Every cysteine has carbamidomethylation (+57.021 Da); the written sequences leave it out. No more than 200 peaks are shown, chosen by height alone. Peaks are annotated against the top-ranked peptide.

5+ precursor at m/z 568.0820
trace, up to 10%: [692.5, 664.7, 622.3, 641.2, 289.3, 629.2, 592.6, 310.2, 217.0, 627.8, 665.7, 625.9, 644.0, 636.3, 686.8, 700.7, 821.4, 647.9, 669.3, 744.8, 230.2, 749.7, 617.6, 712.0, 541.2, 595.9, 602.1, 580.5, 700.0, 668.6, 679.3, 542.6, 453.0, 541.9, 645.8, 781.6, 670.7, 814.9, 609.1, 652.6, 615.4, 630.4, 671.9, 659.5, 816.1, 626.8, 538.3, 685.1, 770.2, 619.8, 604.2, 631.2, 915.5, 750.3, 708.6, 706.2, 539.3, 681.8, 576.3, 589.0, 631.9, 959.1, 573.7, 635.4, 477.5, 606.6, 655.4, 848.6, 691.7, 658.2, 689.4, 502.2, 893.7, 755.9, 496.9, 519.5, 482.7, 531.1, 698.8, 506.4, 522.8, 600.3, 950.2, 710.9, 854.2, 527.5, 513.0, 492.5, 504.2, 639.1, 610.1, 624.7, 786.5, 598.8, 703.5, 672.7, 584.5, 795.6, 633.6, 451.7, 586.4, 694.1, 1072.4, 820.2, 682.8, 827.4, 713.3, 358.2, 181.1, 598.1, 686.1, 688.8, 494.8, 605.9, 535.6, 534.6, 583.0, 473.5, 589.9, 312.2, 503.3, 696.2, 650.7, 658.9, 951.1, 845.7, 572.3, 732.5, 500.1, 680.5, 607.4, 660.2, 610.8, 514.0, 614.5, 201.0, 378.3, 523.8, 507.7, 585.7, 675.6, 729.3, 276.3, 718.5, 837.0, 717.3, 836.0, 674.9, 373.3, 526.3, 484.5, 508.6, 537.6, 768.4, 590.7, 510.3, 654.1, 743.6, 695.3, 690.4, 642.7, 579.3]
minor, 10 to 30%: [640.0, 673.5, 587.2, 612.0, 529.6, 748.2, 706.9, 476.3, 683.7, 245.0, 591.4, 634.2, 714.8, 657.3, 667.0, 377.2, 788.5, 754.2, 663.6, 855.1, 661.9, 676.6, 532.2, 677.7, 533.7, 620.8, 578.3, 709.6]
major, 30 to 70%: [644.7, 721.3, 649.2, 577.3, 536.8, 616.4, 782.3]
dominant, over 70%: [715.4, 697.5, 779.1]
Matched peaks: y2 = 276.3; y3 = 377.2; y4 = 476.3; y5 = 577.3; y5^2 = 289.3; y6 = 676.6; b2 = 245.0; b3 = 358.2; b5 = 572.3; b12^2 = 663.6; b20^3 = 721.3; a2 = 217.0; b21^3 or b7-H2O = 754.2; y3 isotope = 378.3; y5 isotope = 578.3
Suggested sequence: DEIDVSIEKAQPHHLGSCGSVTVTKE
Confidence: strong
Intensity explained: 13%; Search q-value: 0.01; Protein match: Heat shock protein 60, mitochondrial (hsp60, Q09864); Organism: Schizosaccharomyces pombe; Neutral mass: 2835.374 Da; Order not shown by the fragments: D1-E2, D4-V5, S6-P12, H13-S20, K25-E26

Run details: Organism of origin: Schizosaccharomyces pombe OY26. Experimental condition: strain: oy26; material: whole cell lysate; extract: in-gel digest with AspN. Protease for the digest: Asp-N. Measured on LTQ Orbitrap Elite (CID). Fragment m/z values are accurate only to about 0.5.